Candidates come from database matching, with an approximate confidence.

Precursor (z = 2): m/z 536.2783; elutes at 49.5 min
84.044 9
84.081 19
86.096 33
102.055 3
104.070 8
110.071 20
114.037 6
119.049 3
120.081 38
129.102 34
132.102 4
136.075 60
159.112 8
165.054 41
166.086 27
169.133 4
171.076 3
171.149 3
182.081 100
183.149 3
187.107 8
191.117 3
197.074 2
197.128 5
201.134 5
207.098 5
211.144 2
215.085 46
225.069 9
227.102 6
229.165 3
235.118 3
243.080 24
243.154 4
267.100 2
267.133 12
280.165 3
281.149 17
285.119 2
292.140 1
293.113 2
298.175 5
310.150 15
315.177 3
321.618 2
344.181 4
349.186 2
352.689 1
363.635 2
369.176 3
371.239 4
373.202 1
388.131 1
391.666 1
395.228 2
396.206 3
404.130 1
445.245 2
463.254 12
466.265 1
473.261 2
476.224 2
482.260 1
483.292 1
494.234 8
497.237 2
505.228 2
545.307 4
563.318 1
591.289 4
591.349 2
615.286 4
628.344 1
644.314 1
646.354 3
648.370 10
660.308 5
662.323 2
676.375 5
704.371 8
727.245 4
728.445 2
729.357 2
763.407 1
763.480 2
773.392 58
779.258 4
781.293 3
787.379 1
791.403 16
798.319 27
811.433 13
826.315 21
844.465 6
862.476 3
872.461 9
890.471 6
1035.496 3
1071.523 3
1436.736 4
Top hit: TAHPSPLSVY
Match confidence: 99%
Other candidates: none
Chemical formula: C49H74N12O15 | Precursor mass error: +2.2 ppm | Cleavages seen: 6 of 9 | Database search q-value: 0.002 | Observed mass: 1070.542 Da | Residues whose order the peaks leave open: T1-H3, P4-S5
Peak annotations: y1 (182.081), imm. Y (136.075), b8-H2O (773.392), imm. L/I (86.096), imm. H (110.071), y2 (281.149), b8 (791.403), b3 (310.150), y4-H2O (463.254), b9-H2O (872.461), internal SV-CO (159.112), internal SV (187.107), b5 (494.234), b7 (704.371), b9 (890.471), a7 (676.375), internal SPL (298.175), b6 (591.289), internal PL-CO (183.149), internal SPL-H2O (280.165), b8++ (396.206), a9 (862.476), internal HP (235.118), internal PL (211.144), b5-H2O (476.224), internal PSPL (395.228), a8 (763.407), b3-H2O (292.140), internal PSPLS (482.260), b7++ (352.689)

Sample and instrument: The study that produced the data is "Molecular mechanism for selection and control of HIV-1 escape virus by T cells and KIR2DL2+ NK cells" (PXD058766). The study covers Homo sapiens and Human immunodeficiency virus 1. The experiment did not involve protease digestion of the sample. The instrument was Q Exactive HF.